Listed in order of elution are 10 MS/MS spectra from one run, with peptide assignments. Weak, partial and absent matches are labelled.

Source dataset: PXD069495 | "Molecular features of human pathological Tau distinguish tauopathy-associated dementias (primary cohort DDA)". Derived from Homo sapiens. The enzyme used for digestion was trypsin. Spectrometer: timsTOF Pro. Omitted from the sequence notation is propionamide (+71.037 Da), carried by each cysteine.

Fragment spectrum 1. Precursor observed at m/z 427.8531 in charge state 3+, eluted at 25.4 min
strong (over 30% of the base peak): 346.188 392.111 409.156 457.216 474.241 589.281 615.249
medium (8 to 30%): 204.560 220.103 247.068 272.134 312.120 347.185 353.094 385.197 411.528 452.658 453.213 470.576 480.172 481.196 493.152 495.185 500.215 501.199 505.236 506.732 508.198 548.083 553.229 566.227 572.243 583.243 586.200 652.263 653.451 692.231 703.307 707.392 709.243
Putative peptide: no peptide assigned

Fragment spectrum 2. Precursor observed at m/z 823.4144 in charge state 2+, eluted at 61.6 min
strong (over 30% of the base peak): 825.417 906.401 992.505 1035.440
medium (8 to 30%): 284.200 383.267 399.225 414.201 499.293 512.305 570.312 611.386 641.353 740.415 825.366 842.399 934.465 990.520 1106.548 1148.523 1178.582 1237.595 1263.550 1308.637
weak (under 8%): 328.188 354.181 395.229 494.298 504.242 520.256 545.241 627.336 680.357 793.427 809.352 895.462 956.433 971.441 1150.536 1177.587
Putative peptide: AVLVDLEPGTM(ox)DS(fo)VR (likely) / AVLVDLEP(ox)GTMDS(fo)VR (unlikely)
Annotated peaks, taking the likeliest candidate: 504.242 (y4) | 809.352 (y7) | 906.401 (y8) | 1035.440 (y9) | 1148.523 (y10) | 1263.550 (y11) | 284.200 (b3) | 383.267 (b4) | 611.386 (b6) | 740.415 (b7) | 842.399 (y8-CH4SO) | 971.441 (y9-CH4SO) | 1308.637 (b13-CH4SO) | 328.188 (int LVD)

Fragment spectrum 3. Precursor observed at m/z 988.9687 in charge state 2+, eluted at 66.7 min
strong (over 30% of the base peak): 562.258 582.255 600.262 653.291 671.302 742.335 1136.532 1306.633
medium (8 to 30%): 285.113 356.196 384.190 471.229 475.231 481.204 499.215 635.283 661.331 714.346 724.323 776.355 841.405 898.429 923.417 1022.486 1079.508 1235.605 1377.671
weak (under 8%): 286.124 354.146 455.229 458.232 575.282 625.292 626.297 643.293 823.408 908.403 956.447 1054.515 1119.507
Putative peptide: GT(-h2o)GGVDTAAVGSVFDVSNADR (unlikely) / GTGGVDT(-h2o)AAVGSVFDVSNADR (unlikely) / GTGGVDTAAVGS(-h2o)VFDVSNADR (unlikely) / GTGGVD(-h2o)TAAVGSVFDVSNADR (unlikely)
Annotated peaks, taking the likeliest candidate: 475.231 (y4) | 562.258 (y5) | 661.331 (y6) | 776.355 (y7) | 923.417 (y8) | 1022.486 (y9) | 1054.515 (b13)

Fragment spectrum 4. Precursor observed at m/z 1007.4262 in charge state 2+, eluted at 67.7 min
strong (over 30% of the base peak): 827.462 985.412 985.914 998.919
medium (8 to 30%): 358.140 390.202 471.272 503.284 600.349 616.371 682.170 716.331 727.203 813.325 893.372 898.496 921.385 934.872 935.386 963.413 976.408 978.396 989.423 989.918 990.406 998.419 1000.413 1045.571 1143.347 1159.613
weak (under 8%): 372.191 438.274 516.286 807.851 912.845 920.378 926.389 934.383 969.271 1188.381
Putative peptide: DATNVGDEGGFAPNILENK with an iron(III) ion in place of three protons (+52.911 Da) (unlocalised) (possible)
Annotated peaks: 390.202 (y3) | 503.284 (y4) | 616.371 (y5) | 827.462 (y7) | 898.496 (y8) | 1045.571 (y9) | 1159.613 (y11) | 969.271 (b10) | 372.191 (y3-H2O) | 998.419 (p-H2O(2+)) | 998.919 (p-NH3(2+)) | 438.274 (int PNIL)

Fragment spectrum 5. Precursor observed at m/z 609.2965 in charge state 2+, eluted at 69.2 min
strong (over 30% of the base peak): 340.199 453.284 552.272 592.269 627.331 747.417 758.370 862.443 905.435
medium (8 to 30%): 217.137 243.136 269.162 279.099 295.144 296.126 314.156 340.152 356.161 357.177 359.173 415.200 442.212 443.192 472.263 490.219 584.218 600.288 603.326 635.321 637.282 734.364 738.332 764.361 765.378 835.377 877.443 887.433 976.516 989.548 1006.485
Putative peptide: NPTFMCLALH (confident)
Annotated peaks: 269.162 (y2) | 340.199 (y3) | 453.284 (y4) | 627.331 (y5) | 758.370 (y6) | 905.435 (y7) | 1006.485 (y8) | 552.272 (y9(2+)) | 295.144 (b3-H2O) | 296.126 (b3-NH3) | 442.212 (b4-H2O) | 443.192 (b4-NH3) | 600.288 (p-H2O(2+)) | 359.173 (int CLA) | 472.263 (int CLAL) | 490.219 (int MCLA)

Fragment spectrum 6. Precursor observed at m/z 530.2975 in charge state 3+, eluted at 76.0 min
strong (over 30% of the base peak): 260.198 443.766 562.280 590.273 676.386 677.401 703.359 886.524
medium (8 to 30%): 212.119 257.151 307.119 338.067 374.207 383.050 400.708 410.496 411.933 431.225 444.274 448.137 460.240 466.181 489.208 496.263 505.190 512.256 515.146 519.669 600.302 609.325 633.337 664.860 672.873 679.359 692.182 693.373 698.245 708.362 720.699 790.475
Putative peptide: FHTGFIPLDTTVLK (probable)
Annotated peaks: 260.198 (y2) | 676.386 (y6) | 886.524 (y8) | 443.766 (y8(2+)) | 590.273 (b5) | 703.359 (b6) | 400.708 (b7(2+)) | 562.280 (a5)

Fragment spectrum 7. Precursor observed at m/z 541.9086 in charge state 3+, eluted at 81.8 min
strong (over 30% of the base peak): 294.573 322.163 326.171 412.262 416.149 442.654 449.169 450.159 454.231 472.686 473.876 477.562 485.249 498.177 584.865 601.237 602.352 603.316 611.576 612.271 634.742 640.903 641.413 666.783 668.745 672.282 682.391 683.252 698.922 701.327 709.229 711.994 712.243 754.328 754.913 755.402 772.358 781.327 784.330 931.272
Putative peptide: IVIGMDVAASEFYR plus an iron(III) ion in place of three protons (+52.911 Da), site not determined (possible)
Annotated peaks: 485.249 (y3) | 701.327 (y5) | 772.358 (y6) | 781.327 (b7)

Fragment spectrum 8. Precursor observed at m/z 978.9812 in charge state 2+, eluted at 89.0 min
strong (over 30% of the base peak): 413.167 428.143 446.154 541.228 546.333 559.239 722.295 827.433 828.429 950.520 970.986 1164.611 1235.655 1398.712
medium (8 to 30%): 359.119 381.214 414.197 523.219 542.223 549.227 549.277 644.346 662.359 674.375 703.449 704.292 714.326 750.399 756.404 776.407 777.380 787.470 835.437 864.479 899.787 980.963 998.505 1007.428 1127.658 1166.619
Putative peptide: DDQSLYADVYLEDGLIK (confident)
Annotated peaks: 674.375 (y6) | 787.470 (y7) | 950.520 (y8) | 1164.611 (y10) | 1235.655 (y11) | 1398.712 (y12) | 756.404 (y13(2+)) | 359.119 (b3) | 446.154 (b4) | 559.239 (b5) | 722.295 (b6) | 1007.428 (b9) | 428.143 (b4-H2O) | 541.228 (b5-H2O) | 704.292 (b6-H2O)

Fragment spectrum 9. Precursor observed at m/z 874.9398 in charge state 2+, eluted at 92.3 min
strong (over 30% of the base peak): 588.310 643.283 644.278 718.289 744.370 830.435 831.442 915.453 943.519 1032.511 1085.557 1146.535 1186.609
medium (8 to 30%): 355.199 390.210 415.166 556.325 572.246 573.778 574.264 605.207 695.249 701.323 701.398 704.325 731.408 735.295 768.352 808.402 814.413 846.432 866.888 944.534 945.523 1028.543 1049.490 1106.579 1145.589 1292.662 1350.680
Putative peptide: (pyro)-EAFQNAYLELGGLGER (possible)
Annotated peaks: 588.310 (y6) | 701.398 (y7) | 830.435 (y8) | 943.519 (y9) | 1106.579 (y10) | 572.246 (b5) | 643.283 (b6)

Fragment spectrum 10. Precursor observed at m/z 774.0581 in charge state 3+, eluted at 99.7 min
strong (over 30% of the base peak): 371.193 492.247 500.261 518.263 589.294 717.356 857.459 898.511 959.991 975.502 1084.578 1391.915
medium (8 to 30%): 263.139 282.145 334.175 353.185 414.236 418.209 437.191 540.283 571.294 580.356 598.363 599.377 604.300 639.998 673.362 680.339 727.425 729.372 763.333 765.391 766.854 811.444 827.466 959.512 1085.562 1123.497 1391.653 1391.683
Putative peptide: EVAAFAQFGSDLDAATQQLLS(-h2o)R (unlikely)
Annotated peaks: 598.363 (y5) | 827.466 (y7) | 414.236 (y7(2+)) | 898.511 (y8) | 1084.578 (y10) | 975.502 (y18(2+)) | 371.193 (b4) | 518.263 (b5) | 589.294 (b6) | 717.356 (b7) | 1123.497 (b11) | 580.356 (y5-H2O) | 282.145 (b3-H2O) | 353.185 (b4-H2O) | 571.294 (b6-H2O) | 418.209 (int AFAQ)